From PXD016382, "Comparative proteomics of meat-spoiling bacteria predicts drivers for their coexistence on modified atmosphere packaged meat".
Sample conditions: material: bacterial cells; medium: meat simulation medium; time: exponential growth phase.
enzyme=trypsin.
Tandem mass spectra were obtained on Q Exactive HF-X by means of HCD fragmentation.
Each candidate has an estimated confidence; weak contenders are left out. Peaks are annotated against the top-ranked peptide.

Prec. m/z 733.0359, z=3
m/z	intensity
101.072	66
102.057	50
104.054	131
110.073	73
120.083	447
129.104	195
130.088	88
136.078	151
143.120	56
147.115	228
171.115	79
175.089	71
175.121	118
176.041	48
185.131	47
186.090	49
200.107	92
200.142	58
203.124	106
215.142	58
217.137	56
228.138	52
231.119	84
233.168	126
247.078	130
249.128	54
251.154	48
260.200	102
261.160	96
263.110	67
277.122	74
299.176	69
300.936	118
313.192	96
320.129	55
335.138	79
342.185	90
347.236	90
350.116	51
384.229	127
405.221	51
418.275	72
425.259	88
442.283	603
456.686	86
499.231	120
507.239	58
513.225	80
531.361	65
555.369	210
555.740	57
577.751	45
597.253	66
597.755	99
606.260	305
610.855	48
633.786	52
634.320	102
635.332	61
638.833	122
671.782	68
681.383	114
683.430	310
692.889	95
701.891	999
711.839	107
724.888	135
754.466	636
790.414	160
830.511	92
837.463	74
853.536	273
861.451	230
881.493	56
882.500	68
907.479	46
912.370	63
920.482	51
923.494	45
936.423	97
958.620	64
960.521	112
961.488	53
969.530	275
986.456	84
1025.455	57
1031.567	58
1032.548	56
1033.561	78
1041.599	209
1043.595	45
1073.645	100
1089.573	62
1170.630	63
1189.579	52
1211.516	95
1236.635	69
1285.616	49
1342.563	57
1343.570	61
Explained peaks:
- y1 +R, 175.121
- y4 +PGI, 442.283
- y5 +I, 555.369
- y6 +Q, 683.430
- y7 +A, 754.466
- y8 +V, 853.536
- y10 +GM, 1041.599
- b8, 912.370
- b8(2+), 456.686
- b9 +L, 1025.455
- b9(2+), 513.225
- b10(2+) +E, 577.751
- b11 +G, 1211.516
- b11(2+), 606.260
- b12 +M, 1342.563
- b12(2+), 671.782
- y4-NH3, 425.259
- b11-H2O(2+), 597.253
- b11-NH3(2+), 597.755
- a2, 171.115
- int. VAQ, 299.176
- int. AQI, 313.192
- imm Q, 101.072
- imm E, 102.057
- imm M, 104.054
- imm H, 110.073
- b12+i, 1343.570
Proposed peptides: {"TPEM[+15.9949]HADNLEGMVAQIPGIR isolated at M+2": 0.95}
PTMs: oxidation on M4
Calculated mass: 2194.0511 Da
Matched intensity: 35%
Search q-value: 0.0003
Protein match: Alpha-ketoacid dehydrogenase subunit beta (KII88_07215, A0AB35G0L2)
Neutral mass: 2196.086 Da (M+2 peak)
Stretches of unproven order: T1-N8, P17-I19